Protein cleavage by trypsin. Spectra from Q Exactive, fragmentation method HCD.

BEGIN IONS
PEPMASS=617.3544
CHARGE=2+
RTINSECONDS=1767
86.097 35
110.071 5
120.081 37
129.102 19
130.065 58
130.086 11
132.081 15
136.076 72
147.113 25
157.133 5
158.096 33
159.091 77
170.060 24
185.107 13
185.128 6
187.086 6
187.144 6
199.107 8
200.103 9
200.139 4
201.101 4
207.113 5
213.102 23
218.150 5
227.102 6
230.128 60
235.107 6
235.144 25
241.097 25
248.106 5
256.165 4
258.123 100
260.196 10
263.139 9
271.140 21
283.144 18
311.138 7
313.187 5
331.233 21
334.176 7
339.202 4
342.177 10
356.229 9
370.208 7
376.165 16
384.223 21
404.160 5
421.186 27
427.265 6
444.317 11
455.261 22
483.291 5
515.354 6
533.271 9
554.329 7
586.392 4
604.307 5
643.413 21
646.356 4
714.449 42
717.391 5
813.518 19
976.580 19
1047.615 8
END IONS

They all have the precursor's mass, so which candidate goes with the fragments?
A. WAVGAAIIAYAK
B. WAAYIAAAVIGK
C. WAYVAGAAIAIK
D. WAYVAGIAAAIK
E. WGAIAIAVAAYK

The peptide is WAYVAGAAIAIK (C).

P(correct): 0.99
Marked peaks:
147.113 y1
260.196 y2
331.233 y3
444.317 y4
515.354 y5
586.392 y6
643.413 y7
714.449 y8
813.518 y9
976.580 y10
1047.615 y11
258.123 b2
421.186 b3
129.102 y1-18
130.086 y1-17
230.128 a2
157.133 AI-28 internal
185.128 AI internal
200.103 AGA internal
207.113 AY-28 internal
235.107 AY internal
235.144 YV-28 internal
256.165 AAI internal
263.139 YV internal
271.140 AGAA internal
313.187 GAAI internal
334.176 AYV internal
86.097 immonium L/I
136.076 immonium Y
159.091 immonium W